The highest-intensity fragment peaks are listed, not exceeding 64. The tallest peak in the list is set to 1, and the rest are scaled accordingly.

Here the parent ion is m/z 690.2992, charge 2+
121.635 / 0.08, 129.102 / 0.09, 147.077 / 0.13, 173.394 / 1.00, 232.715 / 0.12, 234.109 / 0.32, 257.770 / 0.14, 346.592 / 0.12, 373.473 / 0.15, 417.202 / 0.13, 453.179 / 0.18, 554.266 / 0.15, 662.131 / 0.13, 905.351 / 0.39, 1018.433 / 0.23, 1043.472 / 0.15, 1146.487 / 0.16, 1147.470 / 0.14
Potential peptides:
- M(+15.99)SFHEEQLQSQ - 80%
Observed mass: 1378.584 Da
Ions assigned:
- y1 +Q, 147.077
- y2 +S, 234.109
- b7, 905.351
- b7^2, 453.179
- b8 +L, 1018.433
- b9 +Q, 1146.487

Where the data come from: Sample species: Ferrimicrobium acidiphilum DSM 19497. Experimental condition: run type: fraction series; strain: DSM 19497; material: cells; fraction: basic reverse phase fraction 05. Protease for the digest: trypsin. Run on Orbitrap Fusion, fragmented with HCD.